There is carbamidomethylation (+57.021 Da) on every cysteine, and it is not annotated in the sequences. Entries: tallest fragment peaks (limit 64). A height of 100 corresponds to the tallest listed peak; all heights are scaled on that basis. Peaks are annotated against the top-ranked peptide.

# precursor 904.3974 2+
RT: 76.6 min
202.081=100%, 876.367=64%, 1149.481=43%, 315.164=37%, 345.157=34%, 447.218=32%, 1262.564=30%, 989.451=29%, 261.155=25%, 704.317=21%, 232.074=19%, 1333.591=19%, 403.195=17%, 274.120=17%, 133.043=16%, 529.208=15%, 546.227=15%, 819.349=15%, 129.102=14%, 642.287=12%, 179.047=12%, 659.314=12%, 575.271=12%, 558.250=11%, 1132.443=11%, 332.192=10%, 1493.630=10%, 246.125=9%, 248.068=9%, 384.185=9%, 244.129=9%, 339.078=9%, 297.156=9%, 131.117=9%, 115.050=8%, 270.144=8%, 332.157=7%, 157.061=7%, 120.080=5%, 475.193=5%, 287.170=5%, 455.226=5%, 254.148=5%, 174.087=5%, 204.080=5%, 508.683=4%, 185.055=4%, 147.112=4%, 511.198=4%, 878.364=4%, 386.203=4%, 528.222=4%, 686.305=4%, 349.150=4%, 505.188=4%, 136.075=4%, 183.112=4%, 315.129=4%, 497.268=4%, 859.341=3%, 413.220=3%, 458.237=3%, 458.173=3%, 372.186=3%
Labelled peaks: 147.112: y1 +K, 261.155: y2 +N, 447.218: y4 +GE, 575.271: y5 +Q, 704.317: y6 +E, 876.367: y8 +GD, 1149.481: y10 +CI, 1262.564: y11 +L, 1333.591: y12 +A, 1493.630: y13 +C, 202.081: b2 +SN, 315.164: b3 +L, 475.193: b4 +C, 546.227: b5 +A, 659.314: b6 +L, 819.349: b7 +C, 989.451: b9 +IG, 129.102: y1-18, 244.129: y2-17, 372.186: y3-18, 558.250: y5-17, 686.305: y6-18, 859.341: y8-17, 1132.443: y10-17, 185.055: b2-17, 297.156: b3-18, 458.173: b4-17, 528.222: b5-18, 529.208: b5-17, 642.287: b6-17, 174.087: a2, 287.170: a3, 204.080: int CA-28, 232.074: int CA, 246.125: int LC-28, 274.120: int LC, 315.129: int EQG, 345.157: int LCA, 505.188: int CALC, 133.043: Imm-C(cam)
Proposed peptide: SNLCALCIGDEQGENK
Conf.: 99%
Backbone bonds with an ion: 13 of 15 | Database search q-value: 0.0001 | From protein: Lactotransferrin (LTF, P02788) | Protein positions: 520-535 | Species: Homo sapiens | Neutral mass: 1806.780 Da | Order not shown by the fragments: S1-N2, G13-E14

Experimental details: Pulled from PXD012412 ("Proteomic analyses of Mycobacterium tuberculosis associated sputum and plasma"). The study's record names Mycobacterium tuberculosis and Homo sapiens. Experimental condition: extract: FASP tryptic digest. Protease used: trypsin. MS2 spectra: HCD, acquired on Q Exactive.